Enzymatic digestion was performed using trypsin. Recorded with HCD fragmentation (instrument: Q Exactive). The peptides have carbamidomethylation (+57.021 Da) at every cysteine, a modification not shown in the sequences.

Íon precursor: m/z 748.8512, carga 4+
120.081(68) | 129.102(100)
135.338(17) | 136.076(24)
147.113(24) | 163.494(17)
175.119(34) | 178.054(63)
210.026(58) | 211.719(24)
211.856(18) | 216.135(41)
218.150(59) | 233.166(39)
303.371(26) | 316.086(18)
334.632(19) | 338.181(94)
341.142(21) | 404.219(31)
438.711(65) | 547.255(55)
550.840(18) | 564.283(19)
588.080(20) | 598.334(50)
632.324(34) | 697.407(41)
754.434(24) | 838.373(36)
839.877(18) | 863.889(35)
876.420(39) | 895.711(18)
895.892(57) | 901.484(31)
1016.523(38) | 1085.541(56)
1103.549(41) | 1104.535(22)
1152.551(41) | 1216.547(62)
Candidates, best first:
#1 FLTHVVGFDSVDDESKPENPM[+15.9949]LDADAK 0.99
Mass error: -1.7 ppm
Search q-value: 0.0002
Precursor neutral mass: 2991.376 Da
Residues the ladder does not order: F1-V5, D13-K16, P17-N19, P20-M21, L22-D23, A24-D25
Peak labels: 147.113 = y(1), 218.150 = y(2), 404.219 = y(4), 632.324 = y(6), 876.420 = y(8), 438.711 = y(8)²⁺, 1216.547 = y(11), 838.373 = y(15)²⁺, 895.892 = y(16)²⁺, 598.334 = b(5), 697.407 = b(6), 754.434 = b(7), 901.484 = b(8), 1016.523 = b(9), 1103.549 = b(10), 129.102 = y(1)-H2O, 1152.551 = y(11)-CH4SO, 863.889 = y(16)-CH4SO²⁺, 1085.541 = b(10)-H2O, 233.166 = a(2), 216.135 = int(SK), 338.181 = int(THV), 120.081 = immonium F